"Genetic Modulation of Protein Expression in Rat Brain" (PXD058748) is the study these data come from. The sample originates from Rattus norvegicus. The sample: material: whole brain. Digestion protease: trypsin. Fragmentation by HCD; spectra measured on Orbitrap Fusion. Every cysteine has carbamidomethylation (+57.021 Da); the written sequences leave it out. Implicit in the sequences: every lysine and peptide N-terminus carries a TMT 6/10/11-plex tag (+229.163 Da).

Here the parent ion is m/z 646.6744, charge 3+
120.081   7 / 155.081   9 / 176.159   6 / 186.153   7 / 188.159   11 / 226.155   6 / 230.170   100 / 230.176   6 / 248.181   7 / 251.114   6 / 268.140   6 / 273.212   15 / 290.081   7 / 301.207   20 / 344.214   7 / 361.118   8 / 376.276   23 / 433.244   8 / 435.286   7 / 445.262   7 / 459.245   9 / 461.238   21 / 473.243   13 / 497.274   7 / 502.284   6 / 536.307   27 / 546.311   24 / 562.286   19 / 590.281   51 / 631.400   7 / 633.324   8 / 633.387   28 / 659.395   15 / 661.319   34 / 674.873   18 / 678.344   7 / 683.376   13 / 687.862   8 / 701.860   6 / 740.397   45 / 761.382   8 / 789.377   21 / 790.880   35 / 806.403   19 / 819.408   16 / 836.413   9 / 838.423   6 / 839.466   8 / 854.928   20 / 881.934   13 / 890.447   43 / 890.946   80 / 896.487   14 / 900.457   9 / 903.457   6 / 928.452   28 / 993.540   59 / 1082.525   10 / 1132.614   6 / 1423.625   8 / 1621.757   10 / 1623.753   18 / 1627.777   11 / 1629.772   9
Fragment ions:
ion	m/z
y1	376.276
y2	536.307
y3	683.376
y4	740.397
y5	839.466
y6	896.487
y7	993.540
y7 2+	497.274
y10 2+	674.873
y12 2+	819.408
b1	301.207
b2	461.238
b3	590.281
b4	661.319
b5	789.377
b6 2+	473.243
b11 2+	701.860
y8-NH3	1132.614
b6-NH3	928.452
b8-NH3	1082.525
a1	273.212
a2	433.244
a3	562.286
a4	633.324
a5	761.382
int. PG	155.081
int. CE	290.081
int. CEA	361.118
F immonium	120.081
intact tag	230.170
Ranking: {"ACEAQRPGVGFCK": "99%"}
Chemical formula: C77[13C]8H138N22[15N]2O23S2; Error: -0.2 ppm; Measured neutral mass: 1937.001 Da; Stretches of unproven order: none